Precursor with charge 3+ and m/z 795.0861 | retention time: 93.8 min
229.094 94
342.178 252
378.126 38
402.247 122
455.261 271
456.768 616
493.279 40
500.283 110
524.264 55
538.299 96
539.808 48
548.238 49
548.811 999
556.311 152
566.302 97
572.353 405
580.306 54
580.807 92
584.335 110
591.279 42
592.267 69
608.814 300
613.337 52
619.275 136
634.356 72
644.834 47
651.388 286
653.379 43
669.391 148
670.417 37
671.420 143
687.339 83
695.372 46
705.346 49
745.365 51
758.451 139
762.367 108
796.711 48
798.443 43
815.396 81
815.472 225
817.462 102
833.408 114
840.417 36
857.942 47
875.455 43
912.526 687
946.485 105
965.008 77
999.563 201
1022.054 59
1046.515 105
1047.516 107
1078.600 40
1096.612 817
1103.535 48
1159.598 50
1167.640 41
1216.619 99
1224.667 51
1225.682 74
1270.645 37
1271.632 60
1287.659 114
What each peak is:
402.25  y3
572.35  y5
671.42  y6
758.45  y7
815.47  y8
912.53  y9
456.77  y9^2+
999.56  y10
500.28  y10^2+
1096.61  y11
548.81  y11^2+
1167.64  y12
584.34  y12^2+
1224.67  y13
857.94  y17^2+
965.01  y19^2+
229.09  b2
342.18  b3
455.26  b4
556.31  b5
669.39  b6
1046.52  b9
1159.60  b10
1216.62  b11
1287.66  b12
1078.60  y11-H2O
539.81  y11-H2O^2+
538.30  b5-H2O
651.39  b6-H2O
798.44  b7-H2O
1270.65  b12-NH3
1047.52  b9 isotope
1225.68  y13 isotope
Peptide candidates: {"NNLITIFDDLGAPSPGSVGLVQR": "fairly confident, 90%"}
Modifications: none
Theoretical neutral mass: 2382.2543 Da
Precursor error: -7.5 ppm
Order not fixed by the main ion series: F7-D9, G19-L20, V21-R23

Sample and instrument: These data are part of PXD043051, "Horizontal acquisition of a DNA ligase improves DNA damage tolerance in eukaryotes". In terms of species, the sample is from Adineta vaga. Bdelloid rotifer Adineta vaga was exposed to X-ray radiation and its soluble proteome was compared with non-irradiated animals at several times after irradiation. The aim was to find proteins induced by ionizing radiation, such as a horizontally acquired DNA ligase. Conditions of this sample: material: whole animal soluble protein extract. Proteolysis was carried out with trypsin. Instrument | timsTOF Pro.